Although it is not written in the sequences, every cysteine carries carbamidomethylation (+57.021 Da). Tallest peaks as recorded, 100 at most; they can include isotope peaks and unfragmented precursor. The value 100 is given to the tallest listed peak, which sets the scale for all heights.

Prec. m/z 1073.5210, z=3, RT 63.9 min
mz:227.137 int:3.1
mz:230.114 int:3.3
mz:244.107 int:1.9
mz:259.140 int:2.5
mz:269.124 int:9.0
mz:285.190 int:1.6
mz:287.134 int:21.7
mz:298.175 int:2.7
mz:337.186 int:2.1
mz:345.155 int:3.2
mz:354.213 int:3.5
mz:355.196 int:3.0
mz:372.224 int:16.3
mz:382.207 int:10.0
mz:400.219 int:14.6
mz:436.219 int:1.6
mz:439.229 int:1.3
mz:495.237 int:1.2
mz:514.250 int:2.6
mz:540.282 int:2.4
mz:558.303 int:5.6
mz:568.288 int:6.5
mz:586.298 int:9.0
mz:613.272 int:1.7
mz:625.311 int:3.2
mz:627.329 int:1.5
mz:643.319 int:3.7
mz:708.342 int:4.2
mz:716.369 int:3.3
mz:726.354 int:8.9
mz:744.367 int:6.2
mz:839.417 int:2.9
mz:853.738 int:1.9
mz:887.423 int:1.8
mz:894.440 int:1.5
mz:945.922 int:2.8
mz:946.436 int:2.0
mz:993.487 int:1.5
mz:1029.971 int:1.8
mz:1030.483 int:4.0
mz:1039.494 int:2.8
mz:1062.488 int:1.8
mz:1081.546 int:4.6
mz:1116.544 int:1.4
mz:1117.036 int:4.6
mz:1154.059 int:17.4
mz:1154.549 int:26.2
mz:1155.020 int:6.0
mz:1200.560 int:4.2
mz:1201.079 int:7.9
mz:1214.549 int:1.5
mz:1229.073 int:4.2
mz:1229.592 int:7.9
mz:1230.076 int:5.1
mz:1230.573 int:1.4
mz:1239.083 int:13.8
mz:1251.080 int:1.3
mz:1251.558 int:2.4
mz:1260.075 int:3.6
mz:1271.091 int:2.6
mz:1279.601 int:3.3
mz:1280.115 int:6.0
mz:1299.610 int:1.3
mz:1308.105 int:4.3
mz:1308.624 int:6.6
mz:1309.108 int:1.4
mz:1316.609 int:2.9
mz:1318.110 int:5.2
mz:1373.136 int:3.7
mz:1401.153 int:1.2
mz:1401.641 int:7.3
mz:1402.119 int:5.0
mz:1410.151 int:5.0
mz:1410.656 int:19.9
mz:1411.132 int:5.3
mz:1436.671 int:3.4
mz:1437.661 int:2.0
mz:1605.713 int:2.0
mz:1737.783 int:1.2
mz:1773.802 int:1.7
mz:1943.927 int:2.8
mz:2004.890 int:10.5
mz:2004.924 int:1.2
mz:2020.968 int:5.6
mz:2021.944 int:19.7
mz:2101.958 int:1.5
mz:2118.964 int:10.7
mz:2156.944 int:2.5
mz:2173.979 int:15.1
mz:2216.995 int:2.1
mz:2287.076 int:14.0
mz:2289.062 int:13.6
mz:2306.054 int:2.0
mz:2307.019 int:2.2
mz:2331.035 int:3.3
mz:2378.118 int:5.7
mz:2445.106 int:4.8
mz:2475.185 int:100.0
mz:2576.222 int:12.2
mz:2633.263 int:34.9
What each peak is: 839.417 -> y8, 1436.671 -> y14, 2021.944 -> y20, 1154.059 -> y23^2+, 2378.118 -> y24, 2475.185 -> y25, 2576.222 -> y26, 2633.263 -> y27, 1410.151 -> y28^2+, 230.114 -> b3, 287.134 -> b4, 400.219 -> b5, 586.298 -> b6, 643.319 -> b7, 744.367 -> b8, 1401.641 -> b29^2+, 514.250 -> y5-18, 627.329 -> y6-18, 1251.558 -> y12-17, 2004.924 -> y20-17, 2289.062 -> y23-18, 1229.073 -> y25-18^2+, 1229.592 -> y25-17^2+, 1279.601 -> y26-18^2+, 1280.115 -> y26-17^2+, 1308.105 -> y27-18^2+, 1308.624 -> y27-17^2+, 1401.153 -> y28-18^2+, 269.124 -> b4-18, 382.207 -> b5-18, 568.288 -> b6-18, 625.311 -> b7-18, 726.354 -> b8-18, 894.440 -> b10-18, 259.140 -> a4, 372.224 -> a5, 558.303 -> a6, 716.369 -> a8, 244.107 -> internal WG, 345.155 -> internal WGT
Best match: SAAGIWGTPAPSTPTSGSRPANSNNHGLDDLLG (90%)
Mods: none
Explained intensity: 60%
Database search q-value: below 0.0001
Organism: Sordaria macrospora
Observed mass: 3217.541 Da
Stretches of unproven order: S1-A3, P11-T13, P14-R19, P20-N25, H26-D29, D30-G33

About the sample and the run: Taxon: Sordaria macrospora. Sample conditions: strain: R19027 (wild type); genotype: wild type; genome: PRJNA391581; material: mycelium; time: 7 days; medium: BMM liquid medium; method: trypsin digestion, pH 8. The protease used was trypsin.